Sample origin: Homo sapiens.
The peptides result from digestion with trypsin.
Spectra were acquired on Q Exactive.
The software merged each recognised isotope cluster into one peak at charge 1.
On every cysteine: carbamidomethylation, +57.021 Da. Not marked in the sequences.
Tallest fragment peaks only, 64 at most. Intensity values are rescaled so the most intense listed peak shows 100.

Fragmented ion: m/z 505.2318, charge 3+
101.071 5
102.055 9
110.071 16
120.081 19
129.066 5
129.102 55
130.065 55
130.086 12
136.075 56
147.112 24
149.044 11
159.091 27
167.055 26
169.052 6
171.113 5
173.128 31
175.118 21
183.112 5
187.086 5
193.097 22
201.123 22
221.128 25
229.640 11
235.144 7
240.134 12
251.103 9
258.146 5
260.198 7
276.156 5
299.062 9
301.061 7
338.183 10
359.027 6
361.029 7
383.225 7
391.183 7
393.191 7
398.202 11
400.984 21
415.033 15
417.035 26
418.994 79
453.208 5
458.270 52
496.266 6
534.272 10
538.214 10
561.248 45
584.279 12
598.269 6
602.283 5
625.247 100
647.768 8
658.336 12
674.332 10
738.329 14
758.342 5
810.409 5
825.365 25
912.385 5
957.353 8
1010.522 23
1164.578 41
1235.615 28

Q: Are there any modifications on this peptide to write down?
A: Yes, oxidation on M10.

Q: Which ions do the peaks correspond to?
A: 147.112 -> y1 +K, 276.156 -> y2 +E, 391.183 -> y3 +D, 538.214 -> y4 +M(ox), 625.247 -> y5 +S, 738.329 -> y6 +L, 825.365 -> y7 +S, 912.385 -> y8 +S, 258.146 -> b2 +EK, 602.283 -> b5 +ASW, 129.102 -> y1-H2O, 130.086 -> y1-NH3, 187.086 -> y3-H2O++, 561.248 -> y5-CH4SO, 674.332 -> y6-CH4SO, 240.134 -> b2-H2O, 398.202 -> b4-H2O, 584.279 -> b5-H2O, 758.342 -> b7-H2O, 102.055 -> a1, 159.091 -> imm. W

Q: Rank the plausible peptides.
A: EKASWSSLSM(ox)DEK [0.99]

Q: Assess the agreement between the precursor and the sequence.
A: -2.0 ppm, based on a calculated m/z of 505.2328.